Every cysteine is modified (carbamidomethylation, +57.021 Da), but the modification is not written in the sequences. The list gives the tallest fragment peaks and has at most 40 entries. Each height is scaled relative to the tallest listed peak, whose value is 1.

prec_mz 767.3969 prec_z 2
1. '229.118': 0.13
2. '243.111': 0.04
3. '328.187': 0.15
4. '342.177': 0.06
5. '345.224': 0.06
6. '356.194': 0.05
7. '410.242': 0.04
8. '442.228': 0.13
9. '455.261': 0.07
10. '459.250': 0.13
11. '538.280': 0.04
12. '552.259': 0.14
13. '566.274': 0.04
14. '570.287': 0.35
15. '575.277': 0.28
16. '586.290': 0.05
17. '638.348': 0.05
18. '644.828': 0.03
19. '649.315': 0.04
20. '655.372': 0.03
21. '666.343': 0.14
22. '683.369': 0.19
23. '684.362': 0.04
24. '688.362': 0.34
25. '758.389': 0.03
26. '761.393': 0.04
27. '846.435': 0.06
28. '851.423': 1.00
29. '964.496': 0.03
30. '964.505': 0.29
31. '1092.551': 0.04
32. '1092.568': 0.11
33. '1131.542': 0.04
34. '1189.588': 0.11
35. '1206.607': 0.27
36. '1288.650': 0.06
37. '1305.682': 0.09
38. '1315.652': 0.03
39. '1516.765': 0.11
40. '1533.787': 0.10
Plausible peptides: {"DLVNQIYIDDAVR": "99%"}
Elemental formula: C67H108N18O23
Theoretical neutral mass: 1532.7835 Da
Precursor mass error: -2.8 ppm
Cleavages seen: 8 of 12
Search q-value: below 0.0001
From protein: ATPase associated with various cellular activities AAA_3 (Amuc_1781, B2UMP3)
Organism: Akkermansia muciniphila
Precursor neutral mass: 1532.779 Da
Order not fixed by the main ion series: D1-L2, A11-R13
Labelled peaks: 851.423 (y7), 570.287 (b5), 688.362 (y6), 964.505 (y8), 575.277 (y5), 1206.607 (y10), 683.369 (b6), 328.187 (b3), 666.343 (b6-NH3), 229.118 (b2), 442.228 (b4), 1092.568 (y9), 1533.787 (prec), 1305.682 (y11), 455.261 (int LVNQ), 345.224 (y3), 342.177 (int VNQ), 1288.650 (y11-NH3), 846.435 (b7), 356.194 (int NQI), 655.372 (a6), 758.389 (prec-H2O++), 644.828 (y11-NH3++)

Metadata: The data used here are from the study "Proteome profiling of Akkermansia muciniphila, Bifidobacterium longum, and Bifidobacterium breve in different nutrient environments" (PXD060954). Sample source (organism): Akkermansia muciniphila ATCC BAA-835. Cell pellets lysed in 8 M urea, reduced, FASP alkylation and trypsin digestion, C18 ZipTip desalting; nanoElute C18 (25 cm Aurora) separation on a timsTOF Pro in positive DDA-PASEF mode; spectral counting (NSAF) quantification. Recorded for this sample: strain: ATCC BAA-835; treatment: monoculture; medium: BHI base medium; material: cell pellet; time: 24 h. Proteolytic enzyme: trypsin. Source instrument: timsTOF Pro.